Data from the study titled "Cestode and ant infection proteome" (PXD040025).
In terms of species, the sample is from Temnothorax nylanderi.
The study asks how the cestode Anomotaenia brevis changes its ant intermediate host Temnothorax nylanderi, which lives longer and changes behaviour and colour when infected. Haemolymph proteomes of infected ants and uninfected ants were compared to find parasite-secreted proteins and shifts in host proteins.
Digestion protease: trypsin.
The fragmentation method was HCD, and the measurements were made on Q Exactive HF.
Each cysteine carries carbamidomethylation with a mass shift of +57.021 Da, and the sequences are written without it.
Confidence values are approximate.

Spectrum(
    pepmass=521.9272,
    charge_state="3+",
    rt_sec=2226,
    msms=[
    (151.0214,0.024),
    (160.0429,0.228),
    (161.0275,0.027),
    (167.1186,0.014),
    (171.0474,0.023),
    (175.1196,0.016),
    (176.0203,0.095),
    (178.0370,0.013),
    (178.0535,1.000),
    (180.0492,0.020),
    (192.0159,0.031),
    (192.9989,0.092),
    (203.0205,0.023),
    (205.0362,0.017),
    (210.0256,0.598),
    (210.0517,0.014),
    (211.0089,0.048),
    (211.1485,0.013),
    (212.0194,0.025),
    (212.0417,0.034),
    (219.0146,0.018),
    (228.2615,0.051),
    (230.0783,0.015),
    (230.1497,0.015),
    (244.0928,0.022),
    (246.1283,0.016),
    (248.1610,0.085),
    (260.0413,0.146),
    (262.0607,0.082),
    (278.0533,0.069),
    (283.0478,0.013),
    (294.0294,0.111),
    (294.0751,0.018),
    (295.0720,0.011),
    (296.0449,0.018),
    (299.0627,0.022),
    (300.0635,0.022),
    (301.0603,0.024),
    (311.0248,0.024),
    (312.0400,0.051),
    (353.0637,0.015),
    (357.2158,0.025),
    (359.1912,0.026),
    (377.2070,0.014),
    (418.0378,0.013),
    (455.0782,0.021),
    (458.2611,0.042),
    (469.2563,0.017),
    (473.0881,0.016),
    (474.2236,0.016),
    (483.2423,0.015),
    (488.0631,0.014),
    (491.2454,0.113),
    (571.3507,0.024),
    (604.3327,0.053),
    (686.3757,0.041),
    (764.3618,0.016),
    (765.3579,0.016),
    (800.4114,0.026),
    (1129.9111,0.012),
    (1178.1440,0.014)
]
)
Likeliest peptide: KVETLDNCINETK - 90%
Mods: only the fixed ones; Chemical formula: C64H110N18O25S; Calculated monoisotopic mass: 1562.7610 Da; Explained intensity: 14%; Measured neutral mass: 1562.760 Da
Interpreted peaks:
* 248.1610 = y2
* 377.2070 = y3
* 491.2454 = y4
* 246.1283 = y4 2+
* 604.3327 = y5
* 764.3618 = y6
* 357.2158 = b3
* 458.2611 = b4
* 571.3507 = b5
* 686.3757 = b6
* 800.4114 = b7
* 230.1497 = y2-H2O
* 359.1912 = y3-H2O
* 474.2236 = y4-NH3